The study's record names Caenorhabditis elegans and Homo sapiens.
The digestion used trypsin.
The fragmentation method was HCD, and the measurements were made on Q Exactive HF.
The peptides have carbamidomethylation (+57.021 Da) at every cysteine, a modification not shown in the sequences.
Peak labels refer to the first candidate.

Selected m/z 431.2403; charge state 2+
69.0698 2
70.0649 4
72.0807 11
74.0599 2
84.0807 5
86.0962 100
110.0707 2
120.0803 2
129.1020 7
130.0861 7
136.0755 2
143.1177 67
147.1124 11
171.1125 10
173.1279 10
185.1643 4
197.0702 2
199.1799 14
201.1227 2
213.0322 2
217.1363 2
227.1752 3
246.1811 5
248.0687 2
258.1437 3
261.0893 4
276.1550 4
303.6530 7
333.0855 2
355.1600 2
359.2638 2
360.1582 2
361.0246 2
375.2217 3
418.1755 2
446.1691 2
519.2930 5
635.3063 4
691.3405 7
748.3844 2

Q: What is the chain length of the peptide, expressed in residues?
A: Its length is 7 residues.

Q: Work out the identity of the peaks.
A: 86.0962 = imm. L/I, 199.1799 = a2+, 147.1124 = y1+, 72.0807 = imm. V, 129.1020 = y1-H2O+, 130.0861 = y1-NH3+, 84.0807 = imm. K-NH3, 635.3063 = y5+, 276.1550 = y2+, 261.0893 = internal-ME, 227.1752 = b2+, 375.2217 = y3+, 258.1437 = y2-H2O+, 748.3844 = y6+, 360.1582 = internal-MEV

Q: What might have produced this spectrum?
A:
1) ILMEVEK (confidence 98%)

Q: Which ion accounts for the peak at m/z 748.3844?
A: m/z: 748.3844 | Ion: y6+ | Description: the last 6 residues (LMEVEK), charge 1+

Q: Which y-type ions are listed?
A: y1, y2, y3, y5 and y6.

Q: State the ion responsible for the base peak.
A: The peak at m/z 86.0962 comes from imm. L/I, that is, the immonium ion of leucine or isoleucine.

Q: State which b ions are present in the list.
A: b2.